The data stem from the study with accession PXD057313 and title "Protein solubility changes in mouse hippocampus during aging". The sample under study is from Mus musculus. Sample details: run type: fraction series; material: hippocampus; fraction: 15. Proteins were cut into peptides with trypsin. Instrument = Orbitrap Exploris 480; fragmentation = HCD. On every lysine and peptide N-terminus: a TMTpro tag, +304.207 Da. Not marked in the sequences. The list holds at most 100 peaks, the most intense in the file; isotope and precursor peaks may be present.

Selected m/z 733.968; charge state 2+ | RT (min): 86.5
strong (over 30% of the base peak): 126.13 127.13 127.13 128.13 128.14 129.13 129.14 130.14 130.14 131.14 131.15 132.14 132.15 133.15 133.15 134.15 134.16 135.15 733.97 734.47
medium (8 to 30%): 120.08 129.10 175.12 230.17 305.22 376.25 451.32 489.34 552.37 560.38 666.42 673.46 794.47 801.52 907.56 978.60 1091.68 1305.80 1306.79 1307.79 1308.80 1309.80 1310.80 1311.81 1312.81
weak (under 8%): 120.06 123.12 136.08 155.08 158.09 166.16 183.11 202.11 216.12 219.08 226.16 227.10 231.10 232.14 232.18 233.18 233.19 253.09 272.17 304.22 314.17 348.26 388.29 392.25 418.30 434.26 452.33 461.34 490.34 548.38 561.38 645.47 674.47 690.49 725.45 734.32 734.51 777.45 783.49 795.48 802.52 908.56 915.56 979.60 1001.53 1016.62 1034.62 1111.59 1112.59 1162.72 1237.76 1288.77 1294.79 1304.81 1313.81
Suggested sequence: ALALQNTK (firm)
Molecular formula: C53[13C]14H117N13[15N]4O18
Theoretical neutral mass: 1465.9114 Da
Explained intensity: 84%
Cleavages seen: 7 of 7
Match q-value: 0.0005
Residues the ladder does not order: none
Labelled peaks: 126.13: reporter ion | 127.13: reporter ion | 127.13: reporter ion | 128.13: reporter ion | 128.14: reporter ion | 129.13: reporter ion | 129.14: reporter ion | 130.14: reporter ion | 130.14: reporter ion | 131.14: reporter ion | 131.15: reporter ion | 132.14: reporter ion | 132.15: reporter ion | 133.15: reporter ion | 133.15: reporter ion | 134.15: reporter ion | 134.16: reporter ion | 135.15: reporter ion | 305.22: whole tag | 348.26: a1 | 376.25: b1 | 451.32: y1 | 452.33: y1 iso1 | 461.34: a2 | 489.34: b2 | 490.34: b2 iso1 | 552.37: y2 | 560.38: b3 | 561.38: b3 iso1 | 645.47: a4 | 666.42: y3 | 673.46: b4 | 674.47: b4 iso1 | 725.45: parent-NH3^2 | 733.97: parent^2 | 734.47: parent^2 iso1 | 777.45: y4-NH3 | 794.47: y4 | 795.48: y4 iso1 | 801.52: b5 | 802.52: b5 iso1 | 907.56: y5 | 908.56: y5 iso1 | 915.56: b6 | 978.60: y6 | 979.60: y6 iso1 | 1016.62: b7 | 1091.68: y7